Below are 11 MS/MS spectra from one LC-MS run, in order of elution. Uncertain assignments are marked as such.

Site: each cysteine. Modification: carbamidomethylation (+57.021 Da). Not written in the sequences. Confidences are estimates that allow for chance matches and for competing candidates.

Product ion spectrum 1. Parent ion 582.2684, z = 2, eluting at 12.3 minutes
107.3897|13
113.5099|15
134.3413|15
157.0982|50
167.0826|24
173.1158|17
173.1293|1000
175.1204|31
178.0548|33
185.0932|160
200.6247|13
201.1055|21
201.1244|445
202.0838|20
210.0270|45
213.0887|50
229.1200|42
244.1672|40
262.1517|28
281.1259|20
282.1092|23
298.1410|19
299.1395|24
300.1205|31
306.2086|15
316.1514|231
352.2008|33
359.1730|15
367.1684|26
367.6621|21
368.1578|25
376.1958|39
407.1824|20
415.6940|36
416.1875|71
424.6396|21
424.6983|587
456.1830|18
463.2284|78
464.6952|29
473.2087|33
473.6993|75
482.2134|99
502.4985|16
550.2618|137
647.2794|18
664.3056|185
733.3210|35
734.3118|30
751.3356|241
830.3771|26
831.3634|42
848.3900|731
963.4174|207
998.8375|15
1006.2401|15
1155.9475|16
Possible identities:
1. SLDPSNSSNSR, 0.99
Measured neutral mass: 1162.522 Da
Peak assignments:
int(PS-CO): 157.0982
int(PS-H2O): 167.0826
a2: 173.1293
y1: 175.1204
int(PS): 185.0932
b2: 201.1244
int(SN): 202.0838
int(DP): 213.0887
int(LD): 229.1200
y2: 262.1517
int(DPS-H2O): 282.1092
b3-H2O: 298.1410
int(DPS): 300.1205
b3: 316.1514
y3-NH3: 359.1730
y7-H2O^2: 367.1684
y7-NH3^2: 367.6621
y3: 376.1958
y8-H2O^2: 415.6940
y8-NH3^2: 416.1875
y8^2: 424.6983
y4: 463.2284
y9-H2O^2: 473.2087
y9-NH3^2: 473.6993
y9^2: 482.2134
y5: 550.2618
y6-NH3: 647.2794
y6: 664.3056
y7-H2O: 733.3210
y7-NH3: 734.3118
y7: 751.3356
y8-H2O: 830.3771
y8-NH3: 831.3634
y8: 848.3900
y9: 963.4174

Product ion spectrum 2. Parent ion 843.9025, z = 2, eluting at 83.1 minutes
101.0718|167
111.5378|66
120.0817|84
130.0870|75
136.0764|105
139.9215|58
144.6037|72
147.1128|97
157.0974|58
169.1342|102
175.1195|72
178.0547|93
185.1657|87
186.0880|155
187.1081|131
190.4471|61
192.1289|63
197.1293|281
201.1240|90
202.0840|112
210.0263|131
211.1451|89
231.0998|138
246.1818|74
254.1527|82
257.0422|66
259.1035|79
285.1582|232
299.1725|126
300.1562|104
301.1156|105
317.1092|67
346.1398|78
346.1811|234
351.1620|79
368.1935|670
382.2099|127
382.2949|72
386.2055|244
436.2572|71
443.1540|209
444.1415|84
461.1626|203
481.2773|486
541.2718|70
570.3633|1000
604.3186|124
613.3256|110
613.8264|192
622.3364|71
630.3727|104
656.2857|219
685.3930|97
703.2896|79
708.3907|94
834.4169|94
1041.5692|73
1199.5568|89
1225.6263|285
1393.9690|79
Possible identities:
1. GSNSDPSDQIDPGGLVK with an M+1 precursor, 0.99
Protein's organism: Marchantia polymorpha; Measured neutral mass: 1685.790 Da (M+1 peak)
Peak assignments:
imm. Q: 101.0718
y1-NH3: 130.0870
y1: 147.1128
y2: 246.1818
b3: 259.1035
int(NSD): 317.1092
b4: 346.1398
b5-H2O: 443.1540
b5-NH3: 444.1415
b5: 461.1626
y6: 570.3633
y12-H2O^2: 604.3186
y12^2: 613.3256
y12^2 isotope: 613.8264
int(PSDQID): 656.2857
y7: 685.3930
y10: 1041.5692
y12: 1225.6263

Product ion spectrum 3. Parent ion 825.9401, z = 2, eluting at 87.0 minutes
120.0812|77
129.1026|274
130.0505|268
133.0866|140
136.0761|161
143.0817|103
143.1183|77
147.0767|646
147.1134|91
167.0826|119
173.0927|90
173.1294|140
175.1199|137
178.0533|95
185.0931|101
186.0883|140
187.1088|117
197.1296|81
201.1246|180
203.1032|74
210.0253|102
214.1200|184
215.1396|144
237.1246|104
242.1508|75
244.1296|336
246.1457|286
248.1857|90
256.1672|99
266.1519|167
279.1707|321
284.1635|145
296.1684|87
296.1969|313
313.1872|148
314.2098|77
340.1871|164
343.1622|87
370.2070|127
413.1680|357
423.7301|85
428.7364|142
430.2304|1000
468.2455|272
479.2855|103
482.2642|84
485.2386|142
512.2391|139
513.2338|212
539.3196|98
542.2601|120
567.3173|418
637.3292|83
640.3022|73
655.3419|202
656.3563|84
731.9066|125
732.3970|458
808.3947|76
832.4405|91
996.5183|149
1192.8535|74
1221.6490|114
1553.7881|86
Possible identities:
1. GDLGAQIPLEQVPSVQ, 0.85
Protein's organism: Marchantia polymorpha; Measured neutral mass: 1649.866 Da
Peak assignments:
y1-NH3: 130.0505
y1: 147.0767
int(LGA): 242.1508
y2: 246.1457
int(VPS-H2O): 266.1519
int(VPS): 284.1635
int(AQI): 313.1872
int(PLE): 340.1871
b4: 343.1622
int(LGAQ): 370.2070
y4: 430.2304
int(PLEQ): 468.2455
b6: 542.2601
int(PLEQV): 567.3173
b7-H2O: 637.3292
b7: 655.3419
b12: 1221.6490

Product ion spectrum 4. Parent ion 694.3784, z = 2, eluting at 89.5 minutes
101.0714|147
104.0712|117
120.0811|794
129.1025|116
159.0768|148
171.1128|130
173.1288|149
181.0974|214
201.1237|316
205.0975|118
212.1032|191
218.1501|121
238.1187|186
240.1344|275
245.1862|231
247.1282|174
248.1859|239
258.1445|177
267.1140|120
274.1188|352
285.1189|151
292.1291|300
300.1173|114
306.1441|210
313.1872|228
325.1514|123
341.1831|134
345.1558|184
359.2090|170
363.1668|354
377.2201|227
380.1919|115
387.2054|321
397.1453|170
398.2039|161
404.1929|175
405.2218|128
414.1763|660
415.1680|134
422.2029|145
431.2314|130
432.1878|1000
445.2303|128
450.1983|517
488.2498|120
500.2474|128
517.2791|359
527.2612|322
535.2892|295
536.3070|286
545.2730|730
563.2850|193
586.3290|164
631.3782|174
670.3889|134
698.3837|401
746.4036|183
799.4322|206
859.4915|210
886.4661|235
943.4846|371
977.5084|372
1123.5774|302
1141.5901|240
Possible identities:
1. NPSDILDGTGVVAK with an M+2 precursor, 0.60
Measured neutral mass: 1386.742 Da (M+2 peak)
Peak assignments:
y1-H2O: 129.1025
y2-NH3: 201.1237
b2: 212.1032
y2: 218.1501
y7: 631.3782
y8: 746.4036
y9: 859.4915

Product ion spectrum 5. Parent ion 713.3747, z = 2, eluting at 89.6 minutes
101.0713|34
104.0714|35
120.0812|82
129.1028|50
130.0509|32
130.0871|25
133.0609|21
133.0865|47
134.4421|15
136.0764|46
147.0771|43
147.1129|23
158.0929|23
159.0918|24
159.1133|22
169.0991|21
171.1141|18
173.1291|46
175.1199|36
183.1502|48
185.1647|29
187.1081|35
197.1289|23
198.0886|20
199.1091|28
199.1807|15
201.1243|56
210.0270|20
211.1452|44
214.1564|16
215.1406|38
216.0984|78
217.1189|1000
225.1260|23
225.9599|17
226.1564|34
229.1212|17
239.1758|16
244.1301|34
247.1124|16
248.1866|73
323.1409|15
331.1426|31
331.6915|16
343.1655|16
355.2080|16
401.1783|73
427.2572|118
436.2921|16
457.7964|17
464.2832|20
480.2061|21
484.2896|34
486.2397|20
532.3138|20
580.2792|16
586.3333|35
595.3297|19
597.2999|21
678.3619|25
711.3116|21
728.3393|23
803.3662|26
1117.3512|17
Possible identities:
1. NTNALTMGPVPLPT, 0.75
Measured neutral mass: 1424.735 Da
Peak assignments:
int(PL-CO): 183.1502
int(PV): 197.1289
b2-H2O: 198.0886
y2-H2O: 199.1091
int(PL): 211.1452
int(LT): 215.1406
b2: 216.0984
y2: 217.1189
b4: 401.1783
y4: 427.2572
b6-H2O: 597.2999
b7-H2O: 728.3393
b8: 803.3662

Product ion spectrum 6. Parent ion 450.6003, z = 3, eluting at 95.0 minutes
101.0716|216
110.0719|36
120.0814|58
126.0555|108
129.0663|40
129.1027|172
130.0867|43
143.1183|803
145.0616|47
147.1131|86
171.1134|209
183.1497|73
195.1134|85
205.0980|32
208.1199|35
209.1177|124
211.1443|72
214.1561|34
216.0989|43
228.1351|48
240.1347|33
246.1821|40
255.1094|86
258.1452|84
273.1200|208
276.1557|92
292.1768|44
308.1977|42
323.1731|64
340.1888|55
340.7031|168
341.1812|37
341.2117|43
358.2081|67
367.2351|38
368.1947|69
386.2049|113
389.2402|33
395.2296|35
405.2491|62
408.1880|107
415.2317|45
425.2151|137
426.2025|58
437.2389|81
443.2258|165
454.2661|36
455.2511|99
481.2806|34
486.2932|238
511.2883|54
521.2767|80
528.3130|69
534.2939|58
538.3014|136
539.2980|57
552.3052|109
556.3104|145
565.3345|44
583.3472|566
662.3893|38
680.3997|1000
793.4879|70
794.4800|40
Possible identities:
1. GLGSQILPPPIEK with an M+1 precursor, 0.99
Protein's organism: Marchantia polymorpha; Measured neutral mass: 1348.779 Da (M+1 peak)
Peak assignments:
imm. Q: 101.0716
y1-H2O: 129.1027
y1-NH3: 130.0867
a2: 143.1183
int(GS): 145.0616
y1: 147.1131
b2: 171.1134
int(LP-CO): 183.1497
int(PP): 195.1134
int(LP): 211.1443
int(SQ): 216.0989
b3: 228.1351
int(GSQ-H2O): 255.1094
y2-H2O: 258.1452
int(GSQ): 273.1200
y2: 276.1557
y5^2: 292.1768
int(LPP): 308.1977
int(PIE): 340.1888
y6^2: 340.7031
int(LGSQ): 386.2049
y3: 389.2402
int(LPPP): 405.2491
a5: 415.2317
b5-H2O: 425.2151
b5-NH3: 426.2025
int(PPIE): 437.2389
b5: 443.2258
y4: 486.2932
a6: 528.3130
int(PPPIE): 534.2939
b6-H2O: 538.3014
b6: 556.3104
y5-H2O: 565.3345
y5: 583.3472
y6-H2O: 662.3893
y6: 680.3997
y7: 793.4879

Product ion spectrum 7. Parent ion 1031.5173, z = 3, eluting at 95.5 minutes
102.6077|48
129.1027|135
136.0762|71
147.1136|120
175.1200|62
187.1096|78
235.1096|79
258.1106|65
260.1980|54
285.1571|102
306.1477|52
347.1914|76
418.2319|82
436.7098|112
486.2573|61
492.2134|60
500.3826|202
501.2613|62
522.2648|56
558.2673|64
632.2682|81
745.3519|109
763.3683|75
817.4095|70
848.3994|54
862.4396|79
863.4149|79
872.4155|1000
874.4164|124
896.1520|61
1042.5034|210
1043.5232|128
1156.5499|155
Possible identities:
1. AYAGEGTIVNSSLVSSGVELNGLPNNEAAEK with an M+2 precursor, 0.90
Measured neutral mass: 3091.530 Da (M+2 peak)
Peak assignments:
y1-H2O: 129.1027
imm. Y: 136.0762
y1: 147.1136
int(VS): 187.1096
b2: 235.1096
int(AGE): 258.1106
int(LNG): 285.1571
b3: 306.1477
y3: 347.1914
y4: 418.2319
y8^2: 436.7098
b5: 492.2134
b7-H2O: 632.2682
b8-H2O: 745.3519
b8: 763.3683
b9: 862.4396
y8: 872.4155
y10: 1042.5034
y11: 1156.5499

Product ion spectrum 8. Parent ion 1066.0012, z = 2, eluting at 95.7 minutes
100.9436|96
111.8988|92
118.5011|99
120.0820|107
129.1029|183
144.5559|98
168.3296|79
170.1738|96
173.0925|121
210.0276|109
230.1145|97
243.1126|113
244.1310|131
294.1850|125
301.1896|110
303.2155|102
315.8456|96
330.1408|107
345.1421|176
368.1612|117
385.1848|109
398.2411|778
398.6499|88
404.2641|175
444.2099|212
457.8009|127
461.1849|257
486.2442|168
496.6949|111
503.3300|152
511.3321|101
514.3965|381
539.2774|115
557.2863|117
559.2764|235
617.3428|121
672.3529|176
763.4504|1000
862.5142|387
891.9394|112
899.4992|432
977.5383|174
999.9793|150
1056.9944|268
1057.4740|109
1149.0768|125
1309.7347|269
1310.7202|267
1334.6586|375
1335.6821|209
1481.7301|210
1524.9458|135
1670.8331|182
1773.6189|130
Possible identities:
1. MSGNASTFGGQDDVPYVTRK with an M+1 precursor, 0.99
Protein's organism: Marchantia polymorpha; Measured neutral mass: 2129.988 Da (M+1 peak)
Peak assignments:
imm. F: 120.0820
y1-H2O: 129.1029
y2: 303.2155
int(SGNA): 330.1408
y3: 404.2641
b5: 461.1849
y4: 503.3300
int(PYVTR): 617.3428
y6: 763.4504
y7: 862.5142
y8: 977.5383
y19^2: 999.9793
precursor-NH3^2: 1056.9944
y12: 1334.6586
y13: 1481.7301

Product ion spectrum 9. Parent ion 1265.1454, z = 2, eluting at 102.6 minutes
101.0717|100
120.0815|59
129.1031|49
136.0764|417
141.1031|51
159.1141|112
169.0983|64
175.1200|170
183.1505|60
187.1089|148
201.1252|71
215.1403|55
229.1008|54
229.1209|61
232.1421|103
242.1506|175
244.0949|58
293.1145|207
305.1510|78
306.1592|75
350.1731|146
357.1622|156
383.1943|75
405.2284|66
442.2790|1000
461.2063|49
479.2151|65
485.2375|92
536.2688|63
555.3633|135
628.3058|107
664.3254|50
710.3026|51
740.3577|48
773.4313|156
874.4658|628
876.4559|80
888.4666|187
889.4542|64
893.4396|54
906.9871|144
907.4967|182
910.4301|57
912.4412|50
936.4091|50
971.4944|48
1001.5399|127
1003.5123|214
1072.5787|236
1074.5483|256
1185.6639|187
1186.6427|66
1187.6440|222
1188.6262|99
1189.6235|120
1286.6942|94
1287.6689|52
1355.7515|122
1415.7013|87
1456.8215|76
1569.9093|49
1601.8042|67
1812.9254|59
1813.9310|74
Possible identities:
1. LQQDLNNTWEVLAEPIQMVMR with an M+1 precursor, 0.80
Measured neutral mass: 2528.276 Da (M+1 peak)
Peak assignments:
imm. Q: 101.0717
y1: 175.1200
b2: 242.1506
y2: 306.1592
y3: 405.2284
b4: 485.2375
y4: 536.2688
y5: 664.3254
y7: 874.4658
b8-NH3: 910.4301
y8: 1003.5123
y9: 1074.5483
y10: 1187.6440
y11: 1286.6942
y13: 1601.8042

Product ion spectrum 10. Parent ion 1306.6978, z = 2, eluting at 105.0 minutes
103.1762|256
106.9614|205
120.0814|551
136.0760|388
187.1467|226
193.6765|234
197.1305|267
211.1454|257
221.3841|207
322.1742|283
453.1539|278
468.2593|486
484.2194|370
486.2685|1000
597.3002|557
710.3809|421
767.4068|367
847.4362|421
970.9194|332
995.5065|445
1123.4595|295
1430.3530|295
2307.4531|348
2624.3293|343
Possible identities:
1. LPWAELGIDIVIEGTGVFVDGPGAGK with an M+2 precursor, 0.90
Protein's organism: Marchantia polymorpha; Measured neutral mass: 2611.381 Da (M+2 peak)
Peak assignments:
imm. F: 120.0814
b2: 211.1454
b4: 468.2593
int(PWAE): 484.2194
y6: 486.2685
b5: 597.3002
b6: 710.3809
b7: 767.4068
y9: 847.4362
b9: 995.5065

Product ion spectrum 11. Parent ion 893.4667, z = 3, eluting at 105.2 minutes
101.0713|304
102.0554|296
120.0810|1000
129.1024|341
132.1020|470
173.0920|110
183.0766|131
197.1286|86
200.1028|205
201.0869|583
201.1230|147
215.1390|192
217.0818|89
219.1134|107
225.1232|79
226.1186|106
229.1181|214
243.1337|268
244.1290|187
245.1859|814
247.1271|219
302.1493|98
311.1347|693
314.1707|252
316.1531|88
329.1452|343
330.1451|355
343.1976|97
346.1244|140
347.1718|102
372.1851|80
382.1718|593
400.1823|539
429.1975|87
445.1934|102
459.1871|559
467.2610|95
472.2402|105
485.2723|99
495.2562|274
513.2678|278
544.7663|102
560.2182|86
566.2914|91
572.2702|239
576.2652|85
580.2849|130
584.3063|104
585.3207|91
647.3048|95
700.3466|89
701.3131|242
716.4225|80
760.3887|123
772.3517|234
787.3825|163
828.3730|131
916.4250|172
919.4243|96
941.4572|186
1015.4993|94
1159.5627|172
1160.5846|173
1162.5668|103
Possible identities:
1. EAQAIADELFALFVSEEVDKVELL, 0.99
Measured neutral mass: 2677.378 Da
Peak assignments:
imm. Q: 101.0713
a1: 102.0554
imm. F: 120.0810
y1: 132.1020
a2: 173.0920
b2-H2O: 183.0766
int(AQ): 200.1028
b2: 201.0869
int(EV-CO): 201.1230
int(EL-CO): 215.1390
int(SE): 217.0818
int(FA): 219.1134
int(EL-H2O): 225.1232
int(EV): 229.1181
int(EL): 243.1337
int(DK): 244.1290
y2: 245.1859
b3-H2O: 311.1347
int(VSE): 316.1531
b3: 329.1452
int(VDK): 343.1976
int(SEE): 346.1244
a4: 372.1851
b4-H2O: 382.1718
b4: 400.1823
int(IADE): 429.1975
int(VSEE): 445.1934
int(EVDK): 472.2402
a5: 485.2723
b5-H2O: 495.2562
b5: 513.2678
b6-H2O: 566.2914
b6: 584.3063
y6: 716.4225
b8: 828.3730
b9: 941.4572
b11: 1159.5627

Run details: The sample material stems from Marchantia polymorpha. Digest: trypsin. Note that the data were acquired on Q Exactive with HCD fragmentation.